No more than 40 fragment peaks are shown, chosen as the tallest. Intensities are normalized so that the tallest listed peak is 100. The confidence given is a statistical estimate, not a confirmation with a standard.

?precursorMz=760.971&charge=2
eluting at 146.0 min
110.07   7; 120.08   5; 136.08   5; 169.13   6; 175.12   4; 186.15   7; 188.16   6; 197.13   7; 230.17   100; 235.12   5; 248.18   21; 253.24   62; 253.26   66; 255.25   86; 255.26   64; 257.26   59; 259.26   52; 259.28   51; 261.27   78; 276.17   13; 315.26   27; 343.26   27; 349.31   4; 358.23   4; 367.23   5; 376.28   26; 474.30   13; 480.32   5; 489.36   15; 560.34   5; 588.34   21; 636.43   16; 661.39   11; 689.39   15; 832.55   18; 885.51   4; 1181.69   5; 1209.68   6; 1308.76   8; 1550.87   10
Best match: [+229.1629]-IMNTPVFLK[+229.1629] [0.99]
PTMs: a TMT 6/10/11-plex tag on the N-terminus and a TMT 6/10/11-plex tag on K9
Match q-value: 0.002
Observed mass: 1519.927 Da
Stretches of unproven order: P5-V6
Peak assignments: 120.08: imm. F, 230.17: whole tag, 315.26: a1, 343.26: b1, 376.28: y1, 474.30: b2, 489.36: y2, 560.34: a3, 588.34: b3, 636.43: y3, 661.39: a4, 689.39: b4, 832.55: y5, 885.51: b6

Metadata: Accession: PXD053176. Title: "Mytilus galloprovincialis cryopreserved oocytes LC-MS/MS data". The sample was obtained from Mytilus galloprovincialis. Recorded for this sample: material: oocytes; multiplexed conditions: seawater control, DMSO 1.5 M, ethylene glycol 1.5 M, each cryoprotectant with flash freezing or monitored slow freezing; fraction: 8. Protein cleavage by trypsin. Run on LTQ Orbitrap Elite.